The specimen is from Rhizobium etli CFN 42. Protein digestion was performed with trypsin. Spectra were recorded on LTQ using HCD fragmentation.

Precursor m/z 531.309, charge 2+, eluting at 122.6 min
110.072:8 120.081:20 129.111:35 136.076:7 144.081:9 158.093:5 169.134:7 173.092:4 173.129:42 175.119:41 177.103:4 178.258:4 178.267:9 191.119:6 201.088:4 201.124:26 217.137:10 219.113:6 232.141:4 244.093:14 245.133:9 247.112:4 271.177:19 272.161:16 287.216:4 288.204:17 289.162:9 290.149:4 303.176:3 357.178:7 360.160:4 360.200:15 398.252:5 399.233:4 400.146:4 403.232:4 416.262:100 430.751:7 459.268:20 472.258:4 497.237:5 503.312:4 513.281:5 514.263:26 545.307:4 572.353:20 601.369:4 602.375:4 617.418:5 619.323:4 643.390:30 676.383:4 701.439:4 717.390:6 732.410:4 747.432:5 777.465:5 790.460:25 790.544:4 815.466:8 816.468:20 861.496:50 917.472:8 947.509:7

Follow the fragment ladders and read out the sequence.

Neutral mass 1060.603 Da (precursor m/z 531.309, 2+).

The y series goes from the C-terminus, and its starting value is water plus a proton (19.018):
y1 175.119: +156.101 = R
y2 232.141: +57.022 = G
y3 289.162: +57.021 = G
y4 360.200: +71.038 = A
y5 459.268: +99.068 = V
y6 572.353: +113.085 = L/I
y7 643.390: +71.037 = A
y8 790.460: +147.070 = F
y9 861.496: +71.036 = A
What is left from the last y ion to MH+: 200.11 = a gap that may be L/I + S, or T + V (this step gives no order)

b ions, from the N-terminus, starting at a proton (1.007):
b2 201.124: +200.117 = a gap that may be L/I + S, or T + V (this step gives no order)
b3 272.161: +71.037 = A

Reading, N- to C-terminus: (200.117 Da)AFALVAGGR (unresolved stretches are given as masses). I and L are not distinguished.

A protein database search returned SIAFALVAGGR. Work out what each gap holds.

- SI: calculated 200.116, observed 200.117
Peptide mass: 1060.603 Da (calculated).

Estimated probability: 99%
Fragment ions:
861.496  y9
173.129  a2
175.119  y1
643.390  y7
201.124  b2
790.460  y8
572.353  y6
459.268  y5
120.081  imm F
272.161  b3
360.200  y4
289.162  y3
219.113  int AF
191.119  int AF-CO
158.093  y1-NH3
403.232  int IAFA
290.149  int AFA
232.141  y2
472.258  b5-H2O